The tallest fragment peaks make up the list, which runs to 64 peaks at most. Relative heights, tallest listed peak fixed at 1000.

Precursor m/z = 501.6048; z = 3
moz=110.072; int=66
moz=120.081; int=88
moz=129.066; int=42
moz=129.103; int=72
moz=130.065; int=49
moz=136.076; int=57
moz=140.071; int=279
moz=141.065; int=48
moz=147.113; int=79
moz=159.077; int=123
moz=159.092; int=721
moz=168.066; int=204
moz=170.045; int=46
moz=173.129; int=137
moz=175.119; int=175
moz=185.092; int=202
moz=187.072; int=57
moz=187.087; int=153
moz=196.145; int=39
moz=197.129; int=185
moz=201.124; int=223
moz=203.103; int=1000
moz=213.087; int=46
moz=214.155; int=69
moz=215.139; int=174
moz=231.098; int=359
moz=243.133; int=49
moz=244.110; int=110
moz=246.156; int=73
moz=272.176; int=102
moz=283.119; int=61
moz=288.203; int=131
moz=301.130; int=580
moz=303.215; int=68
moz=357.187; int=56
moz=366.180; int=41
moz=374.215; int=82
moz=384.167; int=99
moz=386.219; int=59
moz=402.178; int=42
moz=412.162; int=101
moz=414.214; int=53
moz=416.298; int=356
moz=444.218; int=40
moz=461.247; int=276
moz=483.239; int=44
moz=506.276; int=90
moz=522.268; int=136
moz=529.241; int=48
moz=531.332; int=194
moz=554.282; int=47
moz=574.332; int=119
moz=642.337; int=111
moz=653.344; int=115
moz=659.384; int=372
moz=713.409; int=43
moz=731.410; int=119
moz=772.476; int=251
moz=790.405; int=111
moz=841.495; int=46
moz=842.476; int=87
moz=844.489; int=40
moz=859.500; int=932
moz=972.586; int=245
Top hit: TEGGWISLQDLRK (99%)
Monoisotopic mass: 1501.7889 Da
Precursor error: +2.4 ppm
Backbone bonds with an ion: 8 of 12
Species: Homo sapiens
Order taken from the database: T1-E2, G3-W5, Q9-D10
Ions assigned: 147.113 y1 +K | 303.215 y2 +R | 416.298 y3 +L | 659.384 y5 +QD | 772.476 y6 +L | 859.500 y7 +S | 972.586 y8 +I | 231.098 b2 +TE | 129.103 y1-H2O | 841.495 y7-H2O | 842.476 y7-NH3 | 213.087 b2-H2O | 203.103 a2 | 159.077 int. EG-CO | 173.129 int. IS-CO | 187.072 int. EG | 201.124 int. IS | 244.110 int. GW | 301.130 int. GGW | 414.214 int. GGWI | 159.092 imm(W)

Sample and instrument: The material is from Homo sapiens. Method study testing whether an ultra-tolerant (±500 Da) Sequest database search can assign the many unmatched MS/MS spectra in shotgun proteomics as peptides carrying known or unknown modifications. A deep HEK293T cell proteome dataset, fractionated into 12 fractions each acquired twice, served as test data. Sample details: strain: HEK293T; material: cells; method: Q Exactive, data-dependent MS/MS. Protease: trypsin. Acquired with HCD fragmentation.